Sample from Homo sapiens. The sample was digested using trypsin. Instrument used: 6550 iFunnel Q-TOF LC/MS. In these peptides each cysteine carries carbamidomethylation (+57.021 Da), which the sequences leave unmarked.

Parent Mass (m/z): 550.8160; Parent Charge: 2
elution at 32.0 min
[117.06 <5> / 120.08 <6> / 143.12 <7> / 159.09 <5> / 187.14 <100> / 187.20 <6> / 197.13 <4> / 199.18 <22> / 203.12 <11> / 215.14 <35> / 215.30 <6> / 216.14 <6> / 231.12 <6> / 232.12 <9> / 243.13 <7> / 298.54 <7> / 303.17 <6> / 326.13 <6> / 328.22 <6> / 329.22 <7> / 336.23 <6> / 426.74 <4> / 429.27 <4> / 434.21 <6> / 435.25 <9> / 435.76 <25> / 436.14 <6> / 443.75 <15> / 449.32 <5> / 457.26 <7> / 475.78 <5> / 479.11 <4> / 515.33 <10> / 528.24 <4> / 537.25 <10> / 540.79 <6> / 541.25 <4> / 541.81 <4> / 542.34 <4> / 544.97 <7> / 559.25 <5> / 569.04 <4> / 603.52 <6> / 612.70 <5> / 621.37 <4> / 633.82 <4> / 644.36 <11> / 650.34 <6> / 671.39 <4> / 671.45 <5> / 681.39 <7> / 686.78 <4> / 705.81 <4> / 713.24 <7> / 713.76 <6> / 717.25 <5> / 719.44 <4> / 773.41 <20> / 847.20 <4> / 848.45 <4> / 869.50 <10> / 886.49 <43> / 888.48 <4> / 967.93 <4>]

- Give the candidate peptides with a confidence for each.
  TILEELVQR, probability 95%

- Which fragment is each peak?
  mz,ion
303.17,y2
515.33,y4
644.36,y5
773.41,y6
886.49,y7
443.75,y7 2+
215.14,b2
328.22,b3
457.26,b4
197.13,b2-H2O
681.39,b6-H2O
187.14,a2
429.27,a4
541.81,prec-H2O 2+
243.13,internal LE

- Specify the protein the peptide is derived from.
  UDP-glucuronosyltransferase 2B15 (UGT2B15, P54855), residues 41 to 49 (shared; other genes: 1).

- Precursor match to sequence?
  The expected m/z is 550.8191, making the error -5.7 ppm.